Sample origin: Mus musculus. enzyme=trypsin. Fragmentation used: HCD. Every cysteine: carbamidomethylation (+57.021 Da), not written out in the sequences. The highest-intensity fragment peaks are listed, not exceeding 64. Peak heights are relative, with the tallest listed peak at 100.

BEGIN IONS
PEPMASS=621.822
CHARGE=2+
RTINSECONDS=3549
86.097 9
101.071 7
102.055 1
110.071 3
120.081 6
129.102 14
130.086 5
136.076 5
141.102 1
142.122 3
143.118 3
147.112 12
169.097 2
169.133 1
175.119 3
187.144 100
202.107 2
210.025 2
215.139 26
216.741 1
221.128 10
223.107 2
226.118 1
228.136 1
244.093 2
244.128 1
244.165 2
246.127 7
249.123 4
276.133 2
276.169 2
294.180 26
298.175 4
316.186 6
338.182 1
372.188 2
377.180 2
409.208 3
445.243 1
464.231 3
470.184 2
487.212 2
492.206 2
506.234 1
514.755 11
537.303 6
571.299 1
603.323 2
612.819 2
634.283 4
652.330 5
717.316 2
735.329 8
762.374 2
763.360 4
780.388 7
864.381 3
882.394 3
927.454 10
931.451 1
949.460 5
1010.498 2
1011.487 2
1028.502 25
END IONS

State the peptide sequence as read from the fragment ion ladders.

Precursor (2+) at m/z 621.822: neutral mass 1241.629 Da.

The y series is read from the C-terminus and starts from water plus a proton (19.018):
y1 147.112: +128.094 = K
y2 294.180: +147.068 = F
y3 409.208: +115.028 = D
y4 537.303: +128.095 = K
y5 652.330: +115.027 = D
y6 780.388: +128.058 = Q
y7 927.454: +147.066 = F
y8 1028.502: +101.048 = T
Intact peptide (MH+) less the final y ion: 214.13 = a gap that fits L/I + T (order open)

b ladder as read from the N-terminus, with a proton (1.007) as the base:
b2 215.139: +214.132 = a gap that fits L/I + T (order open)
b3 316.186: +101.047 = T
b(n) 949.460: +633.274 = a gap of unknown composition
Going from the last b ion to the whole peptide (MH+ minus water): 275.17 = a gap that fits F + K (order open)

Partial sequence: {214.132}TFQDKDFK.

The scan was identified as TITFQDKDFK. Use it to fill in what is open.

214.132 = TI (calculated 214.132)
Whole peptide: calculated 1241.629 Da, measured 1241.629.

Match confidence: 0.99
Peaks accounted for: 86.097: imm. L/I, 101.071: imm. Q, 120.081: imm. F, 129.102: y1-H2O, 130.086: y1-NH3, 147.112: y1, 187.144: a2, 215.139: b2, 221.128: int(TF-CO), 244.093: int(QD), 244.128: int(DK), 249.123: int(TF), 276.133: int(FQ), 276.169: y2-H2O, 294.180: y2, 298.175: b3-H2O, 316.186: b3, 372.188: int(QDK), 377.180: int(TFQ), 409.208: y3, 445.243: b4-H2O, 464.231: y7^2, 487.212: int(QDKD), 492.206: int(TFQD), 514.755: y8^2, 537.303: y4, 571.299: y9^2, 612.819: p-H2O^2, 652.330: y5, 762.374: y6-H2O, 763.360: y6-NH3, 780.388: y6, 927.454: y7, 931.451: b8-H2O, 949.460: b8, 1010.498: y8-H2O, 1028.502: y8